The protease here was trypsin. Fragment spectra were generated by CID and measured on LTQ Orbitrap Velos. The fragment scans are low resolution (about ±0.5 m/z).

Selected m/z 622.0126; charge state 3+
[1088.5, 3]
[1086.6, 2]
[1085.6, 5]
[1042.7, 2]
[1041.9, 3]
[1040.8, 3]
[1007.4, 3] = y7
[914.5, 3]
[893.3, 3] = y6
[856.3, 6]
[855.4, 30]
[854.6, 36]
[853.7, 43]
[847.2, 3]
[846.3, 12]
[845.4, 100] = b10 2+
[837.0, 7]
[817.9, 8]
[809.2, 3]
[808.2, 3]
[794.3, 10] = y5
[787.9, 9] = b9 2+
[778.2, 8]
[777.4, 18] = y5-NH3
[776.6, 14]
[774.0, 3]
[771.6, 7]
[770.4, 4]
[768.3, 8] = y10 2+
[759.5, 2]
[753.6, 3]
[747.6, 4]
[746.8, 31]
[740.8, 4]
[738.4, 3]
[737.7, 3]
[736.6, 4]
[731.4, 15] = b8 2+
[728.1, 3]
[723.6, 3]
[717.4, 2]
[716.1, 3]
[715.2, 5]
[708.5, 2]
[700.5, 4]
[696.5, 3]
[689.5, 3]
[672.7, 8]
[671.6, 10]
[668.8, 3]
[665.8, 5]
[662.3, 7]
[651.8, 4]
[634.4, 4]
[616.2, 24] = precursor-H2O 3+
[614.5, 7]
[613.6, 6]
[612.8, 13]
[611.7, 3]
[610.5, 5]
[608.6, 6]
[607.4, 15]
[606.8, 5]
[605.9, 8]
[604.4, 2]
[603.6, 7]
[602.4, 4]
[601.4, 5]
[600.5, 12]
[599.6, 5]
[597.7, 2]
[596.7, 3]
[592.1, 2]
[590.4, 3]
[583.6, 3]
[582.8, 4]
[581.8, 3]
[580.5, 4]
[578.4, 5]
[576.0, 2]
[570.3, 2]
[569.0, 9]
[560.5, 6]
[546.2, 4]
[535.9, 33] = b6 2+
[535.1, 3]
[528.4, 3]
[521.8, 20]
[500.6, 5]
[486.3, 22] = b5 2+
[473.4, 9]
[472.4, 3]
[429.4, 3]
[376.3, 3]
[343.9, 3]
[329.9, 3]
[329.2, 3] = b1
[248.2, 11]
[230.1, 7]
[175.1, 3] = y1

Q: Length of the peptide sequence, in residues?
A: Residues: 11.

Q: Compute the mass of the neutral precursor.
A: 1863.016 Da = 3 × (m/z − 1.00728).

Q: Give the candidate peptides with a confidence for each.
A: [TMT6plex]-VK[TMT6plex]GNNVYC[Nethylmaleimide]LDR
P(correct): 99%

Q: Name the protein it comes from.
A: Coatomer subunit alpha (Copa, Q8CIE6), residues 573 to 583.

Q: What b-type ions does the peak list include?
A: b1, b5, b6, b8, b9 and b10.

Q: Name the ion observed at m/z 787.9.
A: The peak at m/z 787.9 is b9 2+: the first 9 residues (VKGNNVYCL), charge 2+.

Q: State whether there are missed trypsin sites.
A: Missed cleavages: 1; C-terminal to K2.